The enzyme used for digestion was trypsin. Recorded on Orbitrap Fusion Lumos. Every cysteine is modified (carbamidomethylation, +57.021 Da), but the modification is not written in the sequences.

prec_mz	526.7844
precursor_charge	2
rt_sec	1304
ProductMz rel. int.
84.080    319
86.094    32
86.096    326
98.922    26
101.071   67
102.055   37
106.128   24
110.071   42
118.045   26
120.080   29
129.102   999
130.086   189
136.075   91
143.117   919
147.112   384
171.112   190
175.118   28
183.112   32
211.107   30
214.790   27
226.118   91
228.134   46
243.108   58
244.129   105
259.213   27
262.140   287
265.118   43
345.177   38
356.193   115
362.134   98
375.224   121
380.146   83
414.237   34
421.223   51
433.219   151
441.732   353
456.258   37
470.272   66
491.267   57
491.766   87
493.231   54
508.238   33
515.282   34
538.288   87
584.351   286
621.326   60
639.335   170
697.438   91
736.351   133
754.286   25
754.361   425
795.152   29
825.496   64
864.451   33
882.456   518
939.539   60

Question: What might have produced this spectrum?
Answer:
  AVKDTYLDK [almost certain, 99%]

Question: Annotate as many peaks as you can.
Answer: 84.080: imm(K-17), 86.096: imm(L/I), 129.102: y1-18, 130.086: y1-17, 136.075: imm(Y), 143.117: a2, 147.112: y1, 171.112: b2, 244.129: y2-18, 262.140: y2, 265.118: internal-TY, 345.177: internal-KDT, 362.134: internal-DTY-18, 375.224: y3, 380.146: internal-DTY, 414.237: b4, 433.219: y7-17^2+, 441.732: y7^2+, 491.267: y8^2+, 493.231: internal-DTYL, 508.238: internal-KDTY, 515.282: b5, 538.288: y4, 621.326: y5-18, 639.335: y5, 736.351: y6-18, 754.361: y6, 864.451: y7-18, 882.456: y7
Looks chimeric with: INQIPRPSK (2+), giving 228.134: b2, 356.193: b3, 584.351: y5, 697.438: y6, 825.496: y7, 939.539: y8